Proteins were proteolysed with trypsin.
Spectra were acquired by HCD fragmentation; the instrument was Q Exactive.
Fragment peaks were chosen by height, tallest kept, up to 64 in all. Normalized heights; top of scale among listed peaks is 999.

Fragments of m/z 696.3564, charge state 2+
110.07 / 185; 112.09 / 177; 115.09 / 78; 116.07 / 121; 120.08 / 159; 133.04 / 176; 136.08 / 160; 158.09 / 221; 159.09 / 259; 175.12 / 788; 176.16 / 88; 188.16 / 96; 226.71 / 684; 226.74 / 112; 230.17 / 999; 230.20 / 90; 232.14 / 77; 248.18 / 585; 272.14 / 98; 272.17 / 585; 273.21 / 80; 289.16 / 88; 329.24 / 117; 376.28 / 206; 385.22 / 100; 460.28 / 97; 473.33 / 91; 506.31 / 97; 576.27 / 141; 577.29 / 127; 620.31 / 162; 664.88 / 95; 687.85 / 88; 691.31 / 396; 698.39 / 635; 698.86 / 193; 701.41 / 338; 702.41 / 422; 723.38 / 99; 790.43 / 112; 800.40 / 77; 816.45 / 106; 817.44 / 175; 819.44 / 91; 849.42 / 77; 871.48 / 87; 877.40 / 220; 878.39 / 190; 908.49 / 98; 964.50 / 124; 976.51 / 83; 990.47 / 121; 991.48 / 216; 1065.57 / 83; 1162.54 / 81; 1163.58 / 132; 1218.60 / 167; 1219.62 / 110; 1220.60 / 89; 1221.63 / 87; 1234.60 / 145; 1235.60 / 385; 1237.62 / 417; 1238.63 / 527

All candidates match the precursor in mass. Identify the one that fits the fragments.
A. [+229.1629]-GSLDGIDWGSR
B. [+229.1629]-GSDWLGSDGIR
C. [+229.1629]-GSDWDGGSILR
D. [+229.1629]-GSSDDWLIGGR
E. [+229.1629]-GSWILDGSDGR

Candidate D. Count the b and y ions that match: 1 for A, 1 for B, 1 for C, 9 for D and 2 for E.

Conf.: 0.99
Fragment ions: imm. R-NH3 112.09 | y1-NH3 158.09 | imm. W 159.09 | y1 175.12 | tag ion 230.17 | y2 232.14 | y3-NH3 272.14 | y3 289.16 | y4-NH3 385.22 | b4 576.27 | precursor-NH3^2 687.85 | b5 691.31 | y6 701.41 | y7 816.45 | b6 877.40 | b6 13C 878.39 | b7 990.47